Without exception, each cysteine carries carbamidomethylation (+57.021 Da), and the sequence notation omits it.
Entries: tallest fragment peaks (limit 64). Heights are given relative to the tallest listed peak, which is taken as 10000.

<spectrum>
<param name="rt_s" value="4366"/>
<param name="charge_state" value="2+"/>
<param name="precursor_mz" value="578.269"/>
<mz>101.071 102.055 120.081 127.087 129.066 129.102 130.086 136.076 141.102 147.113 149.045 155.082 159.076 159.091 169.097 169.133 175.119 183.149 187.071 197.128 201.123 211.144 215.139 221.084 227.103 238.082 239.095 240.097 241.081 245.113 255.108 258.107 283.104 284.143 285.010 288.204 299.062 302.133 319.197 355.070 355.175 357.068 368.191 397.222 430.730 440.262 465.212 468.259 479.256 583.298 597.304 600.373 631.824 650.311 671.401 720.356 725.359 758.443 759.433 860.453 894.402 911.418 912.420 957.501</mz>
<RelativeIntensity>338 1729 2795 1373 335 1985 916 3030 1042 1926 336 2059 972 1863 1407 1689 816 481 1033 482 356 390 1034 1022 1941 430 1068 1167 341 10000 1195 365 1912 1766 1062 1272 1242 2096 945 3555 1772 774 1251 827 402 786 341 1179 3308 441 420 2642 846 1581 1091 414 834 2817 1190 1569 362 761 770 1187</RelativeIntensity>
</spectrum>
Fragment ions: 245.113 [y2+ +PE]; 302.133 [y3+ +G]; 169.097 [b2+ +AP]; 355.175 [b3+ +W]; 468.259 [b4+ +I]; 597.304 [b5+ +E]; 725.359 [b6+ +Q]; 911.418 [b8+ +EG]; 227.103 [y2-H2O+]; 894.402 [b8-NH3+]; 141.102 [a2+]; 440.262 [a4+]; 397.222 [internal PWI]; 101.071 [Q immonium]; 102.055 [E immonium]; 159.091 [W immonium]; 912.420 [b8+ isotope]
Assignment: APWIEQEGPE, confident
Modifications: none
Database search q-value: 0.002
Observed mass: 1154.523 Da
Order not shown by the fragments: A1-P2, P9-E10

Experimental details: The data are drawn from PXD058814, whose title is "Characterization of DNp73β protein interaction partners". The analysed material came from Homo sapiens. Sample details: strain: Saos-2; material: cells; genotype: adenoviral overexpression of DNp73beta; extract: co-immunoprecipitate. Protease: trypsin. The spectra come from Q Exactive HF, and fragmentation was by HCD.